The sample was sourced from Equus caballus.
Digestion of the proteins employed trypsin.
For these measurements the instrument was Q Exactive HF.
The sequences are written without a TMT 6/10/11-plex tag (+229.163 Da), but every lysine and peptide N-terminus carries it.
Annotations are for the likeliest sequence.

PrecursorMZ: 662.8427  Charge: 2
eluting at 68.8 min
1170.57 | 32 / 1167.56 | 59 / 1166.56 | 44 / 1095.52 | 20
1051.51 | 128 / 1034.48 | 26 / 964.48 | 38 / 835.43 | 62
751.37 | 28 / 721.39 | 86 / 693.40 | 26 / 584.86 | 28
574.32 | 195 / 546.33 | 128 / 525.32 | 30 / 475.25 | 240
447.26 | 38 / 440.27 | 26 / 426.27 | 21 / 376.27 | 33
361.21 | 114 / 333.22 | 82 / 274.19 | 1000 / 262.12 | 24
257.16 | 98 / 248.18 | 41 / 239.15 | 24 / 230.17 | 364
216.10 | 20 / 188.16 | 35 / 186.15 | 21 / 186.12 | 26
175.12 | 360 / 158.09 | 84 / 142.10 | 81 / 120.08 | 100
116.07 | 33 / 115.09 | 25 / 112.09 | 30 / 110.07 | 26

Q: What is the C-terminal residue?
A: It is arginine (R).

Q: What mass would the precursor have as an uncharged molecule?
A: Applying (m/z − 1.00728) × 2 yields 1323.671 Da.

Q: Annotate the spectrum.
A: {"immonium R-NH3": 112.09, "immonium F": 120.08, "y1-NH3": 158.09, "y1": 175.12, "internal NT": 216.10, "cleaved tag": 230.17, "y2-NH3": 257.16, "internal FN": 262.12, "y2": 274.19, "a1": 333.22, "b1": 361.21, "a2": 447.26, "b2": 475.25, "a3": 546.33, "b3": 574.32, "a4": 693.40, "b4": 721.39, "y6": 751.37, "b5": 835.43, "y8": 964.48, "b7-NH3": 1034.48, "b7": 1051.51}

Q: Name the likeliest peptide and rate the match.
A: MNVFNTDVR (prob. 99%)